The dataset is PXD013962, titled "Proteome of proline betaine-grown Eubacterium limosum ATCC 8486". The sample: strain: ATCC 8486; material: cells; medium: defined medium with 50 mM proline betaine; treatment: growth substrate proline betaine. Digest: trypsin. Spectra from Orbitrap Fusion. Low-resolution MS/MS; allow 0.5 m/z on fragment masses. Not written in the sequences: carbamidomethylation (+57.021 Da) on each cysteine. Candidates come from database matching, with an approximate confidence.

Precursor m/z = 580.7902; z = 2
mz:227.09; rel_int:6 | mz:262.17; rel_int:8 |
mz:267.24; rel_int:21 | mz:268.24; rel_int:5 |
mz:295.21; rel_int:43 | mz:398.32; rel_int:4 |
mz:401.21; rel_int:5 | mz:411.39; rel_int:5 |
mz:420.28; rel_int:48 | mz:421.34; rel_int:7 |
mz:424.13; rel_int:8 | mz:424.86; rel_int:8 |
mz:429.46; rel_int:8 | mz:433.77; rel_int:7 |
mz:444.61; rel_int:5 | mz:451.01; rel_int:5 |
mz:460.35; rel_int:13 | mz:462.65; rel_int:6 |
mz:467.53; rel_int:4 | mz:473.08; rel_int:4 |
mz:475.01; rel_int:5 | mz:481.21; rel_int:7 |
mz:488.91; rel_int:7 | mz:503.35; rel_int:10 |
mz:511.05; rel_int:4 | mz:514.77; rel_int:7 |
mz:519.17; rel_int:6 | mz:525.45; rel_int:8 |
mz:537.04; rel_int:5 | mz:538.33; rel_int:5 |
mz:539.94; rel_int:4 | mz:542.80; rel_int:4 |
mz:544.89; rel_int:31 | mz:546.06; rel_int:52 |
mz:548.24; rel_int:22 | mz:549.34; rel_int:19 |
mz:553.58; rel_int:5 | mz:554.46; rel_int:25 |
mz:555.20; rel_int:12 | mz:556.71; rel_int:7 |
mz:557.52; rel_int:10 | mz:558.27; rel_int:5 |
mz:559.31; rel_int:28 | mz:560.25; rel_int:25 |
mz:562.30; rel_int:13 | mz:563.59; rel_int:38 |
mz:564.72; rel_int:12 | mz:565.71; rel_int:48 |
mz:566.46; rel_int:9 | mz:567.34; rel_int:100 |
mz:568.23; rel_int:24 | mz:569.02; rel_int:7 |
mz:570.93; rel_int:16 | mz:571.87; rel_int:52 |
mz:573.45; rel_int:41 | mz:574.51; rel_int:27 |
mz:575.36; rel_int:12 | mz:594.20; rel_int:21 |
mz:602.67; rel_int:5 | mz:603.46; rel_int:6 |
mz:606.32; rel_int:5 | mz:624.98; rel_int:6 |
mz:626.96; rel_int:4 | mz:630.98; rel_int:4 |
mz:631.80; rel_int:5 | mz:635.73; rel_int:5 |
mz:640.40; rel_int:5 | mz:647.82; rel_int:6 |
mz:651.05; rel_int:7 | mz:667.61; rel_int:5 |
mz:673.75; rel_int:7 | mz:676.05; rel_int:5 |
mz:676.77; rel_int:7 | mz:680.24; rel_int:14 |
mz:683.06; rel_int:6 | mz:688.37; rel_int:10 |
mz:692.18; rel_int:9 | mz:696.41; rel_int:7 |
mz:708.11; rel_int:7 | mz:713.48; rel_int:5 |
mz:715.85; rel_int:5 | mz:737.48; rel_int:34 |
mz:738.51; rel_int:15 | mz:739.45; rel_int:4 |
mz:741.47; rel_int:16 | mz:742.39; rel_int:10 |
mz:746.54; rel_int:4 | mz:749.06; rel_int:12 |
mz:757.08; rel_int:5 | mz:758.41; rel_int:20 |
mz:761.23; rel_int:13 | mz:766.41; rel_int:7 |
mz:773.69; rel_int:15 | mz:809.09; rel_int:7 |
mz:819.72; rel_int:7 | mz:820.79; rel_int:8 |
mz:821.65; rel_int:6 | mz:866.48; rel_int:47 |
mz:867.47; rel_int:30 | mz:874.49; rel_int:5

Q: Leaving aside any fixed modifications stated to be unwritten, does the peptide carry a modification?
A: No.

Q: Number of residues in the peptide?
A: 10 residues.

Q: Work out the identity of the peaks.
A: y2 at 262.17, a2 at 267.24, b2 at 295.21, y4 at 420.28, y4 isotope at 421.34, b3 at 424.13, b4 at 481.21, y5 at 567.34, y5 isotope at 568.23, precursor-H2O++ at 571.87, b5 at 594.20, y7 at 737.48, y7 isotope at 738.51, b6 at 741.47, b6 isotope at 742.39, y8 at 866.48, y8 isotope at 867.47

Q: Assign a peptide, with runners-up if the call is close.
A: FFEGIFGTSR
Certainty: near certain, 99%
Other candidates: none

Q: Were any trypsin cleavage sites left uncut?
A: The peptide contains none.

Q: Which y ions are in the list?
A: y2, y4, y5, y7 and y8.

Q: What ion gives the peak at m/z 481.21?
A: The peak at m/z 481.21 comes from b4, that is, the first 4 residues (FFEG), charge 1+.

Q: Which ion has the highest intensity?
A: The identity of the m/z 567.34 peak is y5: the last 5 residues (FGTSR), charge 1+.